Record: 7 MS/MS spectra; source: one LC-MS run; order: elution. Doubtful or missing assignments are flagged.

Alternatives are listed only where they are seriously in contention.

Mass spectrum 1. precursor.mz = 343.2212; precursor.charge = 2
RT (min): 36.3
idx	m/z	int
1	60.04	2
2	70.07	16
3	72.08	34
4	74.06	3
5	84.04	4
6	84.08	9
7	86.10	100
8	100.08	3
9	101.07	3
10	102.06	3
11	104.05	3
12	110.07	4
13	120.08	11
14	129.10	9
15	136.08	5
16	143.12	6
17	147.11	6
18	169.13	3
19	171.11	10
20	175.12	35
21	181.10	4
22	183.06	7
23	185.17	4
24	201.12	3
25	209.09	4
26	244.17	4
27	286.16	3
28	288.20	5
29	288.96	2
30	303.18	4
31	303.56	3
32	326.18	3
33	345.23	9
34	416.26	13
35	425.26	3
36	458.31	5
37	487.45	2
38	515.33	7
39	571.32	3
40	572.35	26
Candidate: LGVAGLR (0.95)
Elemental formula: C30H56N10O8; Precursor neutral mass: 684.428 Da
Interpreted peaks: 175.12 [y1], 288.20 [y2], 345.23 [y3], 416.26 [y4], 515.33 [y5], 572.35 [y6], 171.11 [b2], 143.12 [a2], 72.08 [Imm-V], 86.10 [Imm-L/I]

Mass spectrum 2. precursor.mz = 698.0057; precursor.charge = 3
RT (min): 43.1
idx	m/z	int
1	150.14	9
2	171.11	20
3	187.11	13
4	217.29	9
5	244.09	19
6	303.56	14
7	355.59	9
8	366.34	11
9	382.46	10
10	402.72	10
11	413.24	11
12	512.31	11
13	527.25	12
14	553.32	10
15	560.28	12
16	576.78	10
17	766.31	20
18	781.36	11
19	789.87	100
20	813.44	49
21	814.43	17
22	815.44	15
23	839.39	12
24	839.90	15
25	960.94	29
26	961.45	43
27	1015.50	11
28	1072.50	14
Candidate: none found
Precursor neutral mass: 2090.995 Da

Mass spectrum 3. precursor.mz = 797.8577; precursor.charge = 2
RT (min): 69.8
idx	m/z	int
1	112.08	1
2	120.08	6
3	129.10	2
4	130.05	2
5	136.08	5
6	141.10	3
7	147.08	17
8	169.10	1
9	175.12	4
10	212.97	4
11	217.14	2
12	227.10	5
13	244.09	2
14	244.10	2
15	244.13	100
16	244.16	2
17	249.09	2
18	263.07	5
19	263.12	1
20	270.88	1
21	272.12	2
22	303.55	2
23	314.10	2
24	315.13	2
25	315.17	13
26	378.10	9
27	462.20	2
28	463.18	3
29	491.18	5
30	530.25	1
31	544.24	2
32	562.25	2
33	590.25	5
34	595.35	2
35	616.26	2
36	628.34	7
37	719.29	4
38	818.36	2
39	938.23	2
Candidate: no peptide assigned
Precursor neutral mass: 1593.701 Da

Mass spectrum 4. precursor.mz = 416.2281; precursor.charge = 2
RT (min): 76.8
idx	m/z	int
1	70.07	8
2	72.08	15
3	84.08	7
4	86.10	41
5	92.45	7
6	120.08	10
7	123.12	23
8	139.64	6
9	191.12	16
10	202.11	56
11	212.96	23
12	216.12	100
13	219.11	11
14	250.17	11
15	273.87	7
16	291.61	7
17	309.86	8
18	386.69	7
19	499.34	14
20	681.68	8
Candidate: unknown
Precursor neutral mass: 830.442 Da

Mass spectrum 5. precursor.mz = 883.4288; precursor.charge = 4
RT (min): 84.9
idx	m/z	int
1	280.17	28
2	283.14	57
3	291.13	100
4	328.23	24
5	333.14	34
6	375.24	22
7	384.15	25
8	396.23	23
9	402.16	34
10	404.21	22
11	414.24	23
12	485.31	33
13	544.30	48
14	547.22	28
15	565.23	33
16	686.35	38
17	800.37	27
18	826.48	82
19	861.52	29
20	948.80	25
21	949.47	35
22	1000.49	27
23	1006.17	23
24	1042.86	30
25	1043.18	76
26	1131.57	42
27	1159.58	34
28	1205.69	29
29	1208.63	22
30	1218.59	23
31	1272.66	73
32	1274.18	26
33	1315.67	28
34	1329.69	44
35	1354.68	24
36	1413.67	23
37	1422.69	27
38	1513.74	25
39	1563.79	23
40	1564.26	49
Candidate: no confident match
Precursor neutral mass: 3529.686 Da

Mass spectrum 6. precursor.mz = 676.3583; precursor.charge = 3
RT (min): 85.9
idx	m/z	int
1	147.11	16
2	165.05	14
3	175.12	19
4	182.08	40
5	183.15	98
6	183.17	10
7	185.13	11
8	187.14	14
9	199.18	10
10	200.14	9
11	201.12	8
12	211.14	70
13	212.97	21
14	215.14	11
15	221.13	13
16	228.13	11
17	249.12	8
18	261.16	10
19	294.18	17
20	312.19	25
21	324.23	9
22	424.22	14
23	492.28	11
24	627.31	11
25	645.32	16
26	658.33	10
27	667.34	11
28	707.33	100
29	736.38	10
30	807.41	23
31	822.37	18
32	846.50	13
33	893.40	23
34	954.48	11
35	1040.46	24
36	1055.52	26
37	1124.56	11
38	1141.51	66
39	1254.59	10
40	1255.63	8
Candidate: none found
Precursor neutral mass: 2026.053 Da

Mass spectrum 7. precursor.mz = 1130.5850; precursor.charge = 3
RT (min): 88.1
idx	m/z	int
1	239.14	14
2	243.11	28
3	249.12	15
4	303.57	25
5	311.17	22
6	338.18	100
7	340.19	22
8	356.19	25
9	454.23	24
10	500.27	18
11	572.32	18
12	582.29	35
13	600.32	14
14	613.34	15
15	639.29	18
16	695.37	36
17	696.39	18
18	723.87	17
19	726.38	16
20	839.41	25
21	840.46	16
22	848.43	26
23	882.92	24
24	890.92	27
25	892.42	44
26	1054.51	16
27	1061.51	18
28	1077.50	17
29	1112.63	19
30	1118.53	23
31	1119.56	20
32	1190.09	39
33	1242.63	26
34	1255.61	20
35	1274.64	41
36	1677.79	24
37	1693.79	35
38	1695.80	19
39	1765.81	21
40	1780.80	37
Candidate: no confident match
Precursor neutral mass: 3388.733 Da

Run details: Species sampled: Bos taurus. Experimental condition: strain: German Holstein; material: kidney cortex and medulla; medium: total mixed ration, 15% crude protein. Protease used: trypsin. MS/MS acquired on Q Exactive HF.